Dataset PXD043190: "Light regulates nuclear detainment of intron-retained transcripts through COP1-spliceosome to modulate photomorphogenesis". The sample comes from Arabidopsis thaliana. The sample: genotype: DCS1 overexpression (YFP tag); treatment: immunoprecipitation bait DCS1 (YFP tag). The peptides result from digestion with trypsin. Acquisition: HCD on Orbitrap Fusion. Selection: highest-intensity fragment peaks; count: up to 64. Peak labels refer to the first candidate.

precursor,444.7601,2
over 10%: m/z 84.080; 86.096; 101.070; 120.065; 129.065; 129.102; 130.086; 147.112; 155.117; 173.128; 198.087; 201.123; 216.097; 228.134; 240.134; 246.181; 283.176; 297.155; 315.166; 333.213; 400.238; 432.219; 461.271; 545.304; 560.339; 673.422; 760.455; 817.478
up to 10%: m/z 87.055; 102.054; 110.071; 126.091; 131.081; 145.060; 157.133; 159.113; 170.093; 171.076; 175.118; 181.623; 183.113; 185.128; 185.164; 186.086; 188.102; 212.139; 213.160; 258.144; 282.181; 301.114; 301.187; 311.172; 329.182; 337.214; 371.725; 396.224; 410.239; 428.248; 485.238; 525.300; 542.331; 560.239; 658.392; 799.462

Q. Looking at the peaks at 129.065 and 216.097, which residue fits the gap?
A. That is a gap of 87.032, so it matches serine (S) (residue mass 87.032).

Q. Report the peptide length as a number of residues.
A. Peptide length = 9 residues.

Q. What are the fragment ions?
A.
y1 +K 147.11
y2 +V 246.18
y3 +S 333.21
y4 +Q 461.27
y5 +V 560.34
y6 +L 673.42
y6^2+ 337.21
y7 +S 760.46
y8 +G 817.48
b2 +AG 129.07
b3 +S 216.10
b4 +L 329.18
b5 +V 428.25
y1-H2O 129.10
y1-NH3 130.09
y5-H2O 542.33
y7-H2O^2+ 371.73
y8-H2O 799.46
y8-H2O^2+ 400.24
b3-H2O 198.09
b4-H2O 311.17
b5-H2O 410.24
a2 101.07
a3 188.10
a4 301.19
GS internal 145.06
SL-CO internal 173.13
SL-H2O internal 183.11
LV-CO internal 185.16
SL internal 201.12
LV internal 213.16
VQ internal 228.13
GSL-H2O internal 240.13
GSL internal 258.14
VQS-H2O internal 297.16
VQS internal 315.17
Imm-K-NH3 84.08
Imm-L/I 86.10

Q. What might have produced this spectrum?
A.
1) AGSLVQSVK (prob. 0.99)

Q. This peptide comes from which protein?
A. Protein TIC 62, chloroplastic (TIC62, Q8H0U5), residues 118 to 126; number of other genes with the same peptide: 4.

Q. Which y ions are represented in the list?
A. y1, y2, y3, y4, y5, y6, y7 and y8.